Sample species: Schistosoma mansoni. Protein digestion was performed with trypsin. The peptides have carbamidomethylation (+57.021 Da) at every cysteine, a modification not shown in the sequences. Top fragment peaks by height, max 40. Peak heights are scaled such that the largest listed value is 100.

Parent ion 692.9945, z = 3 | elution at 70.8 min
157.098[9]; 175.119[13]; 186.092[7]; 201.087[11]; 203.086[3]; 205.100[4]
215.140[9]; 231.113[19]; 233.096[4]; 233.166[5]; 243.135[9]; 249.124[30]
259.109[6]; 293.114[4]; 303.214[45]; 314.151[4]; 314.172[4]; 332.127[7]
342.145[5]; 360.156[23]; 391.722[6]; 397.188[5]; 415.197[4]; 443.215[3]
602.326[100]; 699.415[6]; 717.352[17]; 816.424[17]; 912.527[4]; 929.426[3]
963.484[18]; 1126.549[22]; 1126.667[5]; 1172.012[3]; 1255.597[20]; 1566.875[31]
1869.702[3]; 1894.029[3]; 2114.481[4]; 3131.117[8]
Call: EFTMAEIEYFVDPSDKR - 99%
Molecular formula: C93H137N21O31S; Backbone bonds with an ion: 8 of 16; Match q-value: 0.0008; Measured neutral mass: 2075.962 Da; Order taken from the database: E1-I7, P13-D15
Fragment annotation: 175.119: y1, 201.087: int AE, 203.086: int MA, 205.100: int TM-28, 215.140: int EI-28, 233.096: int TM, 243.135: int EI, 249.124: a2, 259.109: b2-18, 293.114: int EY, 303.214: y2, 314.172: int AEI, 332.127: int MAE, 360.156: b3-18, 443.215: int AEIE, 602.326: y5, 717.352: y6, 816.424: y7, 963.484: y8, 1126.549: y9, 1255.597: y10